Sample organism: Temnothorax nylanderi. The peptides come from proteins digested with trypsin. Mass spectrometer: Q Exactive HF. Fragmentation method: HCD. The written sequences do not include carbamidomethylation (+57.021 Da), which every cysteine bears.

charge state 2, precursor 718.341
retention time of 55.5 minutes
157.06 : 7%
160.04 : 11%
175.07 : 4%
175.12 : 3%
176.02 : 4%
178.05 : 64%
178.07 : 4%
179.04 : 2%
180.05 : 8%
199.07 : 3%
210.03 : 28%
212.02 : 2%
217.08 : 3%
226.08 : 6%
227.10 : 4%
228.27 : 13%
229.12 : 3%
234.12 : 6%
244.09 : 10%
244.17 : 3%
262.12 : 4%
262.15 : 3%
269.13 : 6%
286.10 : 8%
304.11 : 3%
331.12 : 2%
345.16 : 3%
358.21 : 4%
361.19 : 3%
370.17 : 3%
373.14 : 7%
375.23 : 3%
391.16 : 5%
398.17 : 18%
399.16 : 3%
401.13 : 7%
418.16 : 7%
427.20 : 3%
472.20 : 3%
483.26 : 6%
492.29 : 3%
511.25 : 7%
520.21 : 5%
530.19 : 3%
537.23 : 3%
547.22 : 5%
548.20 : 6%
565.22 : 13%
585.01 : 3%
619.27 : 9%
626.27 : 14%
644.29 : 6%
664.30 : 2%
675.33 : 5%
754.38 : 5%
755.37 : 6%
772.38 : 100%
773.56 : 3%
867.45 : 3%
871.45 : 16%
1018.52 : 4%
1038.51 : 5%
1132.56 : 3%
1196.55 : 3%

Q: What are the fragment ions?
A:
- y3+, 375.23
- y6+, 675.33
- y7+, 772.38
- y8+, 871.45
- y9+, 1018.52
- y10+, 1132.56
- b2+, 175.07
- b3+, 304.11
- b4+, 418.16
- b5+, 565.22
- b6+, 664.30
- y7-H2O+, 754.38
- y7-NH3+, 755.37
- b2-H2O+, 157.06
- b3-H2O+, 286.10
- b4-NH3+, 401.13
- b5-H2O+, 547.22
- b5-NH3+, 548.20
- a5+, 537.23
- internal-PGN, 269.13
- internal-SEN, 331.12
- internal-NFV, 361.19
- internal-ENF, 391.16
- internal-PGNE, 398.17
- internal-NEID, 472.20
- internal-PGNEI, 511.25

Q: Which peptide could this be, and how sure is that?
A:
1) SSENFVPGNEIDK [0.99]

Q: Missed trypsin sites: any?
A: Missed cleavages: none.

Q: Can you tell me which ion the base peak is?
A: Peak m/z 772.38 -> y7+: the last 7 residues (PGNEIDK), charge 1+.

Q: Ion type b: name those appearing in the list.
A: b2, b3, b4, b5 and b6.